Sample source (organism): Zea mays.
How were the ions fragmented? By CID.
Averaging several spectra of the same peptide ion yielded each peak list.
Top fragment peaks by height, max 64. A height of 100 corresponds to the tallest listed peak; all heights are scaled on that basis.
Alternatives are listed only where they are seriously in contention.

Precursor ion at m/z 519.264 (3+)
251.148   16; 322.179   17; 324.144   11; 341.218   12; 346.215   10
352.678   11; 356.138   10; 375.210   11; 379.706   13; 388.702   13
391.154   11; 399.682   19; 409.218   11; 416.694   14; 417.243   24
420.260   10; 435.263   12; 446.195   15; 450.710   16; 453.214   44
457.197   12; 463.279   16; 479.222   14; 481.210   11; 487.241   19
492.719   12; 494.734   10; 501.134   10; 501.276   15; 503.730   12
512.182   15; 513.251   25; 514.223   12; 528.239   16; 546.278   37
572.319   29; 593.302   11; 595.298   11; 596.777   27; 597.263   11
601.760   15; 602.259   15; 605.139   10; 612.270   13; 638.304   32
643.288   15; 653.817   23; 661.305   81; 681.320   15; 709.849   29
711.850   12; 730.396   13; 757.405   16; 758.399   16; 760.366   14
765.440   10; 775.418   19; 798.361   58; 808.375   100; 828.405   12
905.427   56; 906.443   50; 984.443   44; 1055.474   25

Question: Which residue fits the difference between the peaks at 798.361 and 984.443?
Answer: The gap equals 186.082 and corresponds to tryptophan (W), which has a residue mass of 186.079.

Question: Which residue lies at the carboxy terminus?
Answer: Residue: arginine (R).

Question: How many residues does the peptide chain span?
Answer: The peptide has 12 residues.

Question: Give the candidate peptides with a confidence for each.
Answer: HLLHAWHDELER
Probability correct: 99%

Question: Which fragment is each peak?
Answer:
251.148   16 b(2); 322.179   17 int LHA; 324.144   11 ?; 341.218   12 ?; 346.215   10 b(3)-H2O
352.678   11 ?; 356.138   10 ?; 375.210   11 ?; 379.706   13 b(6)++; 388.702   13 ?
391.154   11 ?; 399.682   19 y(6)++; 409.218   11 ?; 416.694   14 ?; 417.243   24 y(3)
420.260   10 ?; 435.263   12 int LLHA; 446.195   15 ?; 450.710   16 ?; 453.214   44 ?
457.197   12 ?; 463.279   16 ?; 479.222   14 ?; 481.210   11 ?; 487.241   19 ?
492.719   12 y(7)++; 494.734   10 ?; 501.134   10 ?; 501.276   15 b(4); 503.730   12 ?
512.182   15 ?; 513.251   25 precursor-H2O+++; 514.223   12 ?; 528.239   16 y(8)++; 546.278   37 y(4)
572.319   29 b(5); 593.302   11 ?; 595.298   11 ?; 596.777   27 y(9)++; 597.263   11 ?
601.760   15 ?; 602.259   15 ?; 605.139   10 ?; 612.270   13 ?; 638.304   32 ?
643.288   15 y(5)-H2O; 653.817   23 ?; 661.305   81 y(5); 681.320   15 ?; 709.849   29 y(11)++
711.850   12 ?; 730.396   13 a(6); 757.405   16 ?; 758.399   16 b(6); 760.366   14 ?
765.440   10 ?; 775.418   19 ?; 798.361   58 y(6); 808.375   100 ?; 828.405   12 ?
905.427   56 ?; 906.443   50 ?; 984.443   44 y(7); 1055.474   25 y(8)